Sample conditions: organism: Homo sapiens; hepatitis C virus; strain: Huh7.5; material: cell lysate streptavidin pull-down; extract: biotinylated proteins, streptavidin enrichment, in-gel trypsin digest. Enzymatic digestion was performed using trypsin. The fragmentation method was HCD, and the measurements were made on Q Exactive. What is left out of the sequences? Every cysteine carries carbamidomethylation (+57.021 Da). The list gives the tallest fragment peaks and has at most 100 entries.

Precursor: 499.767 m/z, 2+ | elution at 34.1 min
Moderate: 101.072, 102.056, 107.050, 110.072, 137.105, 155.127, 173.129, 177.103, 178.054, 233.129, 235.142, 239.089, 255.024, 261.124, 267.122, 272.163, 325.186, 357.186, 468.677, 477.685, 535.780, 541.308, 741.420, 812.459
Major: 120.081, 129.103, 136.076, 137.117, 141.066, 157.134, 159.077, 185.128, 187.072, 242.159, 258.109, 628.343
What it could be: {"GEALSALDSK[Label:13C(6)15N(2)]": "near certain, 99%"}
PTMs: a heavy SILAC label on K10; Formula: C35[13C]6H71N9[15N]2O17; Monoisotopic mass: 997.5171 Da; Explained intensity: 61%; Cleavages seen: 7 of 9; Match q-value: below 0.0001; Neutral mass: 997.519 Da; Order not shown by the fragments: G1-E2, A6-L7
Assigned peaks: 102.06 imm E, 137.12 y1-H2O+, 155.13 y1+, 157.13 internal AL-CO, 159.08 a2+, 185.13 internal AL, 187.07 b2+, 242.16 y2+, 258.11 b3+, 272.16 internal ALS, 357.19 y3+, 541.31 y5+, 628.34 y6+, 741.42 y7+, 812.46 y8+